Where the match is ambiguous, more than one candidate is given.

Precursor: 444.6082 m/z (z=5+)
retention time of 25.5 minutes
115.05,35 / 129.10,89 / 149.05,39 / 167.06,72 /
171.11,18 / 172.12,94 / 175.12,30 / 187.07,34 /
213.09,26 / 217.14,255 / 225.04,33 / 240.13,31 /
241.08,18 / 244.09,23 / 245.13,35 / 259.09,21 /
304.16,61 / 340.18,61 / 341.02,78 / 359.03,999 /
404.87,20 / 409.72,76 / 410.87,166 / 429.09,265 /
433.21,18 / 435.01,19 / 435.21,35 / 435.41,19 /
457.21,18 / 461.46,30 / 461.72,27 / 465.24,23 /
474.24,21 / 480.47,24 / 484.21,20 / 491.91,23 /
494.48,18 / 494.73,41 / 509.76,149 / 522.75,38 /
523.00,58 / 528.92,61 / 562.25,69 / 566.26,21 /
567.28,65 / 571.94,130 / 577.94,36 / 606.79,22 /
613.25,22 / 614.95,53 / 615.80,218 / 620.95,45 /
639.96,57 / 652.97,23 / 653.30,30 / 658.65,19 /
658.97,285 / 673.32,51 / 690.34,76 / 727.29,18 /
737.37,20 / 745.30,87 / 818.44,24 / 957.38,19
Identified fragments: 175.12: y1 | 304.16: y2 | 433.21: y3 | 562.25: y4 | 690.34: y5 | 818.44: y6 | 409.72: y6²⁺ | 474.24: y7²⁺ | 509.76: y8²⁺ | 340.18: y8³⁺ | 567.28: y9²⁺ | 615.80: y10²⁺ | 410.87: y10³⁺ | 673.32: y11²⁺ | 737.37: y12²⁺ | 491.91: y12³⁺ | 577.94: y14³⁺ | 620.95: y15³⁺ | 639.96: y16³⁺ | 658.97: y17³⁺ | 245.13: b2 | 465.24: y7-H2O²⁺ | 606.79: y10-H2O²⁺ | 217.14: a2 | 115.05: internal GG | 171.11: internal LG | 187.07: internal GE | 213.09: internal DP | 241.08: internal EE-H2O | 244.09: internal GGE | 259.09: internal EE
Suggested sequence: MLGGEEEKDPDAQ(deam)KKEEER (99%)
PTMs: deamidation on Q13
Intensity explained: 45%
Bonds covered: 16 of 18
Organism: Homo sapiens
Precursor neutral mass: 2218.005 Da
Order taken from the database: M1-L2

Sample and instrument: The sample originates from Homo sapiens. The proteins were cleaved with trypsin. Fragmentation | HCD.